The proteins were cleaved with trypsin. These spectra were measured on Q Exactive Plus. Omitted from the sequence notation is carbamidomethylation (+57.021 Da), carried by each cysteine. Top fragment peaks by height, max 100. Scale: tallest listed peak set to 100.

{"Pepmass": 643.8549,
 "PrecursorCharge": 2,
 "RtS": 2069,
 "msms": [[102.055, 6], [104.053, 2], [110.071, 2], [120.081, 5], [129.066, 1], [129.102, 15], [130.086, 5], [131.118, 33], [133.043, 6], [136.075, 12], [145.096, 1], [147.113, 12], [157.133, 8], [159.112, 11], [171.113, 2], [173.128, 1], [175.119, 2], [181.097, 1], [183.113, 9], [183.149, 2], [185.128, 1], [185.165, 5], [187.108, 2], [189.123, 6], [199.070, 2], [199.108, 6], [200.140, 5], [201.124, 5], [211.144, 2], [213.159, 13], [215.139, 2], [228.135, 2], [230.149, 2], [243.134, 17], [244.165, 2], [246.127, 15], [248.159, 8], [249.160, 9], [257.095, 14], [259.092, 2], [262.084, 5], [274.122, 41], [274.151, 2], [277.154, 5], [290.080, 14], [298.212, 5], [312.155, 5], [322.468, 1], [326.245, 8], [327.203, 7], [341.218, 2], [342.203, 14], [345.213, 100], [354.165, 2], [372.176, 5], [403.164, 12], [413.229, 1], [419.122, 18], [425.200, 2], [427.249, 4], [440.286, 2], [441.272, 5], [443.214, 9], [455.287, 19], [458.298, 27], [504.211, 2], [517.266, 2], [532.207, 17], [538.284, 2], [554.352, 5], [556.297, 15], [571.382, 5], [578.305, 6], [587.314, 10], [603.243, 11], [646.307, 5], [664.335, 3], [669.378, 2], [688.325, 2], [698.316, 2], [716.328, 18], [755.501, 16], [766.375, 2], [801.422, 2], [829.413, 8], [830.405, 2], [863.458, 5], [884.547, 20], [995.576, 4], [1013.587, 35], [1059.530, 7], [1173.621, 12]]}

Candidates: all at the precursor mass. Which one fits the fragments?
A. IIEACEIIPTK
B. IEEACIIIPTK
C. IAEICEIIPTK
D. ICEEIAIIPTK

Choice D, ICEEIAIIPTK.

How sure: very high, 99%
Peak labels: 345.213 -> y3; 274.122 -> b2; 1013.587 -> y9; 458.298 -> y4; 884.547 -> y8; 419.122 -> int. CEE; 716.328 -> b6; 532.207 -> b4; 243.134 -> int. EI; 755.501 -> y7; 246.127 -> a2; 129.102 -> y1-H2O; 290.080 -> int. CE; 1173.621 -> y10; 147.113 -> y1; 403.164 -> b3; 587.314 -> y10(2+); 443.214 -> int. EEIA; 248.159 -> y2; 829.413 -> b7; 157.133 -> int. IA-CO; 327.203 -> y3-H2O; 133.043 -> immonium C(cam); 578.305 -> y10-H2O(2+); 102.055 -> immonium E; 199.108 -> int. PT; 571.382 -> y5; 372.176 -> int. EEI; 554.352 -> y5-NH3; 262.084 -> int. CE-CO; 441.272 -> y4-NH3; 298.212 -> int. IAI; 130.086 -> y1-NH3; 995.576 -> y9-H2O; 183.149 -> int. IP-CO; 171.113 -> int. PT-CO; 211.144 -> int. IP; 259.092 -> int. EE; 698.316 -> b6-H2O; 354.165 -> int. EEI-H2O; 801.422 -> a7; 215.139 -> int. EI-CO; 504.211 -> a4; 230.149 -> y2-H2O; 440.286 -> y4-H2O; 181.097 -> int. PT-H2O; 185.128 -> int. IA